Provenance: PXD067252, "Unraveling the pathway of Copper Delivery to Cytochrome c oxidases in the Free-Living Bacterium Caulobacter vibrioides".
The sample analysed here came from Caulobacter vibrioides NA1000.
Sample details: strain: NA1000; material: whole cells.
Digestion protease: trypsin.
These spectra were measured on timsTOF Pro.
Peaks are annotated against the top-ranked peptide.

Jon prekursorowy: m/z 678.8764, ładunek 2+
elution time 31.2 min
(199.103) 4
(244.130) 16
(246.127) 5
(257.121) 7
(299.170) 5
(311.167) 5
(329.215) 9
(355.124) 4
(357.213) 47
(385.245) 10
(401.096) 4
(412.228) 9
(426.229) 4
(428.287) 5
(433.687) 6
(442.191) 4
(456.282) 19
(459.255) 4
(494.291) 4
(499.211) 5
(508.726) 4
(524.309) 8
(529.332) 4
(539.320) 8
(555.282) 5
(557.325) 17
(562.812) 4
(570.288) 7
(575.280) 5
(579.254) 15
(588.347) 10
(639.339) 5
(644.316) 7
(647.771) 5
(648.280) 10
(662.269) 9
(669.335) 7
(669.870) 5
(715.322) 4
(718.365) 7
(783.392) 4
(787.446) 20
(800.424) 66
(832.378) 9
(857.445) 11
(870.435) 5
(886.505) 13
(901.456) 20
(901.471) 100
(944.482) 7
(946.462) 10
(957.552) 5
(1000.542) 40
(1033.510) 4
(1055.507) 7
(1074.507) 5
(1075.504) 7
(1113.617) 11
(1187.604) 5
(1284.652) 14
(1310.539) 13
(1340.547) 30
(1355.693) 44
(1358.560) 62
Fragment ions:
588.347  y5+
800.424  y7+ +PD
901.471  y8+ +T
1000.542  y9+ +V
1113.617  y10+ +L
244.130  b3+ +TAA
357.213  b4+ +L
456.282  b5+ +V
557.325  b6+ +T
783.392  y7-NH3+
539.320  b6-H2O+
428.287  a5+
529.332  a6+
669.870  precursor-H2O++
385.245  int ALVT
442.191  int TPDQ
Best hit: TAALVTPDQTLAR
Reliability: very likely
Precursor error: -1.9 ppm; Matched intensity: 44%; Bonds covered: 5 of 12; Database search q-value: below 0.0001; Observed mass: 1355.738 Da; Stretches of unproven order: T1-A3, P7-D8, Q9-R13